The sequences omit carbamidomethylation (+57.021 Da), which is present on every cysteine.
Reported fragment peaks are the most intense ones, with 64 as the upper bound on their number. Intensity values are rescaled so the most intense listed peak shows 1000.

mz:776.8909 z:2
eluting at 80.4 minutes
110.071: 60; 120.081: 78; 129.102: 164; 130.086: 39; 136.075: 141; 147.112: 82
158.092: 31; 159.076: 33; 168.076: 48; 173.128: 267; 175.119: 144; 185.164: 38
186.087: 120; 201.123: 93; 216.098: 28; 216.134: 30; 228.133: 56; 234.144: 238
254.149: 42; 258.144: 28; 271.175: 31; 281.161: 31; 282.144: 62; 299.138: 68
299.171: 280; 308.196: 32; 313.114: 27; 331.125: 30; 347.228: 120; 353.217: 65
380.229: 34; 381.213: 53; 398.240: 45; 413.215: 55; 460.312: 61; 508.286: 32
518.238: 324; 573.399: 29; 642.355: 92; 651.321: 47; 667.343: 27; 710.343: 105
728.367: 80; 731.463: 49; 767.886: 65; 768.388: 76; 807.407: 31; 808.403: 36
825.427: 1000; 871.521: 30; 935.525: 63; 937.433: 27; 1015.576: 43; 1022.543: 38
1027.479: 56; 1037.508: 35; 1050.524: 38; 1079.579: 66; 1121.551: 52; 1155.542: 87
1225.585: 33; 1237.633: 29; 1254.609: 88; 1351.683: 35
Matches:
- QGIVQSDPPIPMDR | near certain
Monoisotopic mass: 1551.7715 Da
Share of listed intensity explained: 38%
Cleavages seen: 7 of 13
Source protein: ADP-ribosylation factor-binding protein GGA3 (Gga3, Q8BMI3)
Location: 141-154
Taxon: Mus musculus
Measured neutral mass: 1551.767 Da
Stretches of unproven order: Q1-G2, S6-D7, P8-I10, P11-D13
Identified fragments:
- 175.119: y1 +R
- 518.238: y4 +PMD
- 413.215: y7(2+) +PPI
- 1027.479: y9 +SD
- 1155.542: y10 +Q
- 1254.609: y11 +V
- 186.087: b2 +QG
- 299.171: b3 +I
- 398.240: b4 +V
- 728.367: b7 +QSD
- 808.403: y7-17
- 168.076: b2-18
- 281.161: b3-18
- 282.144: b3-17
- 380.229: b4-18
- 381.213: b4-17
- 508.286: b5-18
- 710.343: b7-18
- 807.407: b8-18
- 158.092: a2
- 271.175: a3
- 767.886: p-18(2+)
- 768.388: p-17(2+)
- 216.098: int(QS)
- 228.133: int(VQ)
- 308.196: int(PPI)
- 313.114: int(QSD-18)
- 331.125: int(QSD)

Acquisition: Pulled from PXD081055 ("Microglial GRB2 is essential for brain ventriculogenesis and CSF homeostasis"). The sample is from Mus musculus. The sample: material: whole brain; genotype: wild type (Grb2 fl/fl control). The proteins underwent trypsin digestion. Acquisition details: instrument Q Exactive Plus, fragmentation HCD.